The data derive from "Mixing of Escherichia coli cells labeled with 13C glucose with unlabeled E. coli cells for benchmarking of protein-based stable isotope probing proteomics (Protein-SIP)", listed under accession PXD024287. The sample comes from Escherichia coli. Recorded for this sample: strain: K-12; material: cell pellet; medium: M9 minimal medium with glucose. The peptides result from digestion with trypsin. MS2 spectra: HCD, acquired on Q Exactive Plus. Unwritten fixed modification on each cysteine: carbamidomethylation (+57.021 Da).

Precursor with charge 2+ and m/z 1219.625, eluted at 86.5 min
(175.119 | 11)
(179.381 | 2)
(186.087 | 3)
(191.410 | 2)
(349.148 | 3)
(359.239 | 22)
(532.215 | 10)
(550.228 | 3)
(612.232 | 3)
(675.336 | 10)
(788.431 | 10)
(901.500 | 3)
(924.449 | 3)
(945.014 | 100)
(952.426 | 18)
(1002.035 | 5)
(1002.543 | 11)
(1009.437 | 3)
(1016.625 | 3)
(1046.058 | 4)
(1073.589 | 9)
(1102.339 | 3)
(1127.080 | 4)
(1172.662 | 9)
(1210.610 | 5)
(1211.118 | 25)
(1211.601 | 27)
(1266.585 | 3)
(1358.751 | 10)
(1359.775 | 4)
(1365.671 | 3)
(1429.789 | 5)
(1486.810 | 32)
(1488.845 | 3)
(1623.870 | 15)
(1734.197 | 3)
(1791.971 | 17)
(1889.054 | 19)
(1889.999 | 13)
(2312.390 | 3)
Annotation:
mz,ion
175.119,y1
186.087,b2
349.148,b3
359.239,y3
532.215,b5-H2O
550.228,b5
675.336,y6
788.431,y7
901.500,y8
945.014,y19 2+
952.426,b9
1002.035,y20 2+
1002.543,y9
1009.437,b10
1073.589,y10
1127.080,y22 2+
1172.662,y11
1210.610,parent-H2O 2+
1211.118,parent-NH3 2+
1266.585,b13
1358.751,y13
1365.671,b14
1429.789,y14
1486.810,y15
1623.870,y16
1791.971,y18
1889.054,y19
Ranking:
1. ANYSNPPAHGASVVATILSNDALR, 99%
Modifications: none; Share of listed intensity explained: 83%; Taxon: Escherichia coli; Order not shown by the fragments: A1-N2, P7-A8, S12-V13, S19-D21, A22-L23